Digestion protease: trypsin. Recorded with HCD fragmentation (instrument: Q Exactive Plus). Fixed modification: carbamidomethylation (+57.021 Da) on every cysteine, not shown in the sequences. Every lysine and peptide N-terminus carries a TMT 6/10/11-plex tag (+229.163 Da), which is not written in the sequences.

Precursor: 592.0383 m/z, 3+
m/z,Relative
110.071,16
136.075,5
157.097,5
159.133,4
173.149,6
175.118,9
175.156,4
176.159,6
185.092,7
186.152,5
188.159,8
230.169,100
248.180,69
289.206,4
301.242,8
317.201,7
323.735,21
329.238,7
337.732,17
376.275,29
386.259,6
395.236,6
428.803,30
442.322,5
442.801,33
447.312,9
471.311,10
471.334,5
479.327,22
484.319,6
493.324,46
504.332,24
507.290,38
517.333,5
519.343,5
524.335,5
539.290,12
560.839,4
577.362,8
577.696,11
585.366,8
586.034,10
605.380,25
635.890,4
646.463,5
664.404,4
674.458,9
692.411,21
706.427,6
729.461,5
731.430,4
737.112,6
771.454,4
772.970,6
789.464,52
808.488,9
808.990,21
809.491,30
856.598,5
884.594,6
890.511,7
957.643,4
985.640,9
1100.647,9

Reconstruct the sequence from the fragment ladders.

Taking the precursor at m/z 592.0383 with its charge of 3+, we get a neutral mass of 1773.093 Da.

The y series goes from the C-terminus, and its starting value is water plus a proton (19.018):
y1 376.275: +357.257 = K(+229.16)
y2 447.312: +71.037 = A
y3 504.332: +57.020 = G
y4 605.380: +101.048 = T
y5 692.411: +87.031 = S
y6 789.464: +97.053 = P
y7 890.511: +101.047 = T
y9 1100.647: +210.136 = possibly L/I + P (order not shown)
Between the last y ion and the whole peptide (MH+): 673.45 = possibly K(+229.16) + S, after taking off the terminal +229.16 (order not shown)

Reading from the N-terminal end, the b series starts at a proton (1.007):
b1 317.201: +316.194 = S with the terminal +229.16
b2 674.458: +357.257 = K(+229.16)
b4 884.594: +210.136 = possibly L/I + P (order not shown)
b5 985.640: +101.046 = T

Partial sequence: SK[gap 210.136]TPSTGAK.

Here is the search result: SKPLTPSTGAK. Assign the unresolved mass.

PL weighs 210.137, for the gap of 210.136.
The peptide's calculated mass is 1773.097 Da.

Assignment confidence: 0.99
Fragment assignments:
- internal PS-CO, 157.097
- internal PS, 185.092
- tag ion, 230.169
- a(1), 289.206
- b(1), 317.201
- b(2)^2, 337.732
- y(1), 376.275
- b(3)^2, 386.259
- y(6)^2, 395.236
- b(4)^2, 442.801
- y(2), 447.312
- b(5)-H2O^2, 484.319
- b(5)^2, 493.324
- y(3), 504.332
- b(7)^2, 585.366
- parent-H2O^3, 586.034
- y(4), 605.380
- b(8)^2, 635.890
- a(2), 646.463
- b(9)^2, 664.404
- b(2), 674.458
- y(5), 692.411
- y(10)^2, 729.461
- y(6)-H2O, 771.454
- y(6), 789.464
- a(4), 856.598
- b(4), 884.594
- y(7), 890.511
- a(5), 957.643
- b(5), 985.640
- y(9), 1100.647